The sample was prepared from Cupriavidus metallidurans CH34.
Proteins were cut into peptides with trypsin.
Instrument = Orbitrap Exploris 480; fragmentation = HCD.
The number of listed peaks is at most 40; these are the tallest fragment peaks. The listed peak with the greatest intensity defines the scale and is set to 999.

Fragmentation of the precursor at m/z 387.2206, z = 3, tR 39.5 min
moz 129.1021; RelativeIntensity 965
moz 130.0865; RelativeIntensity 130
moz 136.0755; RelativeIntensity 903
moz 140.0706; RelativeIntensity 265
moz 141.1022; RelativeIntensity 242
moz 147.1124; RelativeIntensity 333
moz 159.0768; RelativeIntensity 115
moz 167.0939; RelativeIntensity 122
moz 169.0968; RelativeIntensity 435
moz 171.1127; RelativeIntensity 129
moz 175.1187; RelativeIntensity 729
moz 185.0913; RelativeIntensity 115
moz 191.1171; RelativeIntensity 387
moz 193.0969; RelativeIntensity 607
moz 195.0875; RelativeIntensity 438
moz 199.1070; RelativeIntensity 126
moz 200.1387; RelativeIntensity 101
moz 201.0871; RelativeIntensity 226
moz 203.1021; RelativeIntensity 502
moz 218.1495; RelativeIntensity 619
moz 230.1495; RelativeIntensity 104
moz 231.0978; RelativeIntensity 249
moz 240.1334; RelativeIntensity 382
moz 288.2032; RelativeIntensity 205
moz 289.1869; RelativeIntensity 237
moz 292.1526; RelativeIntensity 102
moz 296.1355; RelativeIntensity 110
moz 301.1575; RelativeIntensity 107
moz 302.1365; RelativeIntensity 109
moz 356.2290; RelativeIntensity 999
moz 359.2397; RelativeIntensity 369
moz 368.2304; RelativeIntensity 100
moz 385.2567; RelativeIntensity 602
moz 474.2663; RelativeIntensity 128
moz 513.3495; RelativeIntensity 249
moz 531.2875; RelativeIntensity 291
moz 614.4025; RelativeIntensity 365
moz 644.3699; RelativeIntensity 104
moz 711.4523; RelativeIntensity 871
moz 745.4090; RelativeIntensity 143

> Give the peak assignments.
ion	m/z
y1	175.1187
y2	288.2032
y3	385.2567
y4	513.3495
y5	614.4025
y6	711.4523
y6²⁺	356.2290
b2	231.0978
b3	302.1365
y3-NH3	368.2304
a2	203.1021

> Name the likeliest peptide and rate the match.
TEAFPTKPIR
Certainty: 99%

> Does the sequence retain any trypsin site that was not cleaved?
There are none.